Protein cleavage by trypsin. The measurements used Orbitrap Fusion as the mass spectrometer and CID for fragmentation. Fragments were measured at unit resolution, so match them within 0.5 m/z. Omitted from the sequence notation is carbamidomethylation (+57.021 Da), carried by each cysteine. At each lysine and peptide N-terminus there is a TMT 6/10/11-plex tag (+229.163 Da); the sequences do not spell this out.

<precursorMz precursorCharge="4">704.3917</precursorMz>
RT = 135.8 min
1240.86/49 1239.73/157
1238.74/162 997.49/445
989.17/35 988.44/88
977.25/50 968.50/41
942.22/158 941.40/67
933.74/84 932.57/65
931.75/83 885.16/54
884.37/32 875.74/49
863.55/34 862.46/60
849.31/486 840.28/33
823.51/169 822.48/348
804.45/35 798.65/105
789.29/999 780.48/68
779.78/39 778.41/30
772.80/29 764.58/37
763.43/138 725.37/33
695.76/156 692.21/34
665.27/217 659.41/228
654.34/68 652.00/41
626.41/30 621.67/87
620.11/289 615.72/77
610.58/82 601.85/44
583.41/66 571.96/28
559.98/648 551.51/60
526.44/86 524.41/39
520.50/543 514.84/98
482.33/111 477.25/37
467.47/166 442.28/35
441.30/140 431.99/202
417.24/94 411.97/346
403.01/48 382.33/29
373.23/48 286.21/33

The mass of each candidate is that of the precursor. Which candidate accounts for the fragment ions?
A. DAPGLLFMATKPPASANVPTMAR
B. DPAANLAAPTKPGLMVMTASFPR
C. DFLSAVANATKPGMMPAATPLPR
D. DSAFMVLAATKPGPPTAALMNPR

C - DFLSAVANATKPGMMPAATPLPR.

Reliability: confident
Ion assignments: 411.97: y8^2+, 431.99: b6^2+, 467.47: b7^2+, 477.25: y9^2+, 482.33: y4, 559.98: b9^2+, 583.41: y5, 620.11: y12^2+, 654.34: y6, 692.21: b4, 725.37: y7, 763.43: b5, 764.58: b5 iso1, 789.29: b11^2+, 798.65: y13^2+, 804.45: y8-H2O, 822.48: y8, 823.51: y8 iso1, 849.31: y14^2+, 862.46: b6, 863.55: b6 iso1, 931.75: b14^2+, 977.25: y17^2+, 988.44: b15-H2O^2+ or b15-NH3^2+, 997.49: b15^2+, 1238.74: y12, 1239.73: y12 iso1